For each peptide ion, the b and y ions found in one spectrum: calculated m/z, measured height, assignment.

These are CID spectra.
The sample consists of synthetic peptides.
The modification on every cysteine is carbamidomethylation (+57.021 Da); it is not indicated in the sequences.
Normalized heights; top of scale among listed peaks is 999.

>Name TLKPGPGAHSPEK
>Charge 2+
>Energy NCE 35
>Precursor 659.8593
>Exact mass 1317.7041
343.234[30] (b3)
373.208[50] (y3)
440.287[10] (b4)
460.240[40] (y4)
488.746[40] (y10++)
497.308[10] (b5)
552.793[210] (y11++)
586.807[60] (b12++)
609.336[10] (y12++)
651.382[180] (b7)
822.410[40] (y8)
859.478[20] (b9)
879.432[30] (y9)
946.510[80] (b10)
976.485[999] (y10)
1104.580[30] (y11)
1172.606[20] (b12)

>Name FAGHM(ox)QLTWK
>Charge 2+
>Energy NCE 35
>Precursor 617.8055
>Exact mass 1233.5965
333.192[207] (y2)
413.193[138] (b4)
434.240[241] (y3)
480.242[276] (y7++)
508.753[999] (y8++)
544.753[344] (b9++)
547.324[103] (y4)
560.229[103] (b5)
675.382[138] (y5)
688.287[69] (b6)
801.371[207] (b7)
822.418[344] (y6)
902.419[207] (b8)
959.477[69] (y7)
1016.498[138] (y8)
1088.498[207] (b9)

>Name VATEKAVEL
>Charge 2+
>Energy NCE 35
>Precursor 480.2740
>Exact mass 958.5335
171.113[240] (b2)
261.145[170] (y2)
272.160[60] (b3)
350.205[20] (b7++)
360.213[60] (y3)
395.221[360] (y7++)
401.203[110] (b4)
414.727[519] (b8++)
430.740[50] (y8++)
431.250[50] (y4)
529.298[40] (b5)
559.345[80] (y5)
600.335[90] (b6)
688.388[90] (y6)
699.404[639] (b7)
789.435[999] (y7)
828.446[829] (b8)
860.472[80] (y8)

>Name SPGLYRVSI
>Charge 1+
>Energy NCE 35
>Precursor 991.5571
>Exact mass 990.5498
355.198[80] (b4)
474.303[80] (y4)
518.261[140] (b5)
637.367[110] (y5)
674.362[889] (b6)
750.451[110] (y6)
773.430[270] (b7)
807.472[999] (y7)
860.462[609] (b8)
904.525[150] (y8)

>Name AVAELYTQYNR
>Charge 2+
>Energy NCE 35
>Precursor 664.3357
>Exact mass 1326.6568
242.150[50] (b3)
289.162[170] (y2)
371.193[120] (b4)
452.225[509] (y3)
479.243[20] (y7++)
484.277[390] (b5)
543.764[30] (y8++)
579.283[350] (y9++)
580.284[340] (y4)
647.340[559] (b6)
681.331[729] (y5)
748.388[150] (b7)
844.395[999] (y6)
876.446[310] (b8)
957.479[330] (y7)
1039.510[180] (b9)
1086.521[130] (y8)
1153.552[140] (b10)
1157.559[140] (y9)

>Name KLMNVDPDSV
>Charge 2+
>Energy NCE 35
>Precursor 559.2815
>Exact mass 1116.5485
205.118[110] (y2)
242.186[190] (b2)
373.227[110] (b3)
399.713[60] (b7++)
417.198[490] (y4)
457.226[20] (b8++)
487.270[90] (b4)
500.742[579] (b9++)
532.225[909] (y5)
586.338[999] (b5)
631.293[40] (y6)
701.365[809] (b6)
745.336[100] (y7)
798.418[10] (b7)
876.377[40] (y8)
913.445[240] (b8)
1000.477[230] (b9)

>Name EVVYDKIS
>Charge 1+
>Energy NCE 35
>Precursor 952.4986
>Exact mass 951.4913
328.187[20] (b3)
347.229[30] (y3)
462.256[30] (y4)
491.250[20] (b4)
606.277[90] (b5)
625.319[70] (y5)
724.388[50] (y6)
734.372[170] (b6)
823.456[20] (y7)
847.456[999] (b7)